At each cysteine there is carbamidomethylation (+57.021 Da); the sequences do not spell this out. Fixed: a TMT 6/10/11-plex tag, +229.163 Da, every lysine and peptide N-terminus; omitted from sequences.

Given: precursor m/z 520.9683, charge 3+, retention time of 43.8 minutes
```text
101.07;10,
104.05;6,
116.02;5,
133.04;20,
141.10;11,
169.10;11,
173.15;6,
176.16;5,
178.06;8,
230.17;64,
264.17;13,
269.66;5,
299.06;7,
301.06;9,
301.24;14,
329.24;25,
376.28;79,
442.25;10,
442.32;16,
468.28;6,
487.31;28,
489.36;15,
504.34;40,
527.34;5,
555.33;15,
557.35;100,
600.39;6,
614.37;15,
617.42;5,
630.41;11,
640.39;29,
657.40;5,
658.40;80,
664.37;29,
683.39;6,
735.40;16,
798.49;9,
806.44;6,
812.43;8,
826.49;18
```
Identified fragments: 376.28 is y1 +K | 504.34 is y2 +Q | 664.37 is y3 +C | 735.40 is y4 +A | 806.44 is y5 +A | 329.24 is b1 +V | 442.32 is b2 +L | 557.35 is b3 +D | 658.40 is b4 +T | 826.49 is b6 +PA | 487.31 is y2-NH3 | 640.39 is b4-H2O | 301.24 is a1 | 630.41 is a4 | 798.49 is a6 | 141.10 is internal-PA-CO | 169.10 is internal-PA | 101.07 is immonium Q | 133.04 is immonium C(cam) | 230.17 is intact tag
ID: VLDTPAACQK [very strong]
Theoretical neutral mass: 1559.8747 Da | Precursor error: +5.4 ppm | Bond coverage: 9 of 9 | From protein: Titin (Ttn, A2ASS6) | Protein positions: 29151-29160 | Residues the ladder does not order: none

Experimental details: The biological source of the sample is Mus musculus. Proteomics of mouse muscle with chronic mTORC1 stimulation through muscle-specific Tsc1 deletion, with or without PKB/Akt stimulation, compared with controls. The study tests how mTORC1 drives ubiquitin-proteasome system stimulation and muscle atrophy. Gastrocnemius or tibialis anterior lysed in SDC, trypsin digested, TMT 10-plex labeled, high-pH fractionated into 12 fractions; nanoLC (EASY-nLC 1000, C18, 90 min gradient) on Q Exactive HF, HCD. Sample details: material: skeletal muscle. The digestion used trypsin. Note that the instrument was Q Exactive HF.